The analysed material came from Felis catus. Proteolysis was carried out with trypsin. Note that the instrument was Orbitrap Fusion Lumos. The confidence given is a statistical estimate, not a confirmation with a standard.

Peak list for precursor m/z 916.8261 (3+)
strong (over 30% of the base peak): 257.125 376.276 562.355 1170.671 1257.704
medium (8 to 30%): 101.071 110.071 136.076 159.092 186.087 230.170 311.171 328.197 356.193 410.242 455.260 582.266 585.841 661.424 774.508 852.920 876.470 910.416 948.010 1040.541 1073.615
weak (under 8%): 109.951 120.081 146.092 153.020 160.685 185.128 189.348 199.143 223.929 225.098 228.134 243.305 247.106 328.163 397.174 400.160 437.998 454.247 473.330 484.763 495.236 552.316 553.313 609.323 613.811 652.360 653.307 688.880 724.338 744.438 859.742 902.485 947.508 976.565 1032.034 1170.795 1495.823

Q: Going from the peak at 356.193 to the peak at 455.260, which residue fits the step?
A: For a gap of 99.067, the match is valine (V), with residue mass 99.068.

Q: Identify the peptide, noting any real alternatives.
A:
* AGQVVTIWAAGAGATHSPPSDLVWK[TMT6plex], confident, 99%

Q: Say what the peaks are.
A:
376.276,y1+
562.355,y2+
661.424,y3+
774.508,y4+
976.565,y6+
1073.615,y7+
1170.671,y8+
585.841,y8++
1257.704,y9+
1495.823,y11+
876.470,y15++
947.508,y17++
1040.541,y18++
257.125,b3+
356.193,b4+
455.260,b5+
688.880,y10-H2O++
1032.034,y18-NH3++
101.071,a2+
328.197,a4+
186.087,int(GQ)
199.143,int(VV)
225.098,int(HS)
228.134,int(QV)
397.174,int(PPSD)
609.323,int(PPSDLV)
110.071,imm H
159.092,imm W
230.170,intact tag
948.010,y17++ iso1

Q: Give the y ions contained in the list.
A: y1, y2, y3, y4, y6, y7, y8, y9, y11, y15, y17 and y18.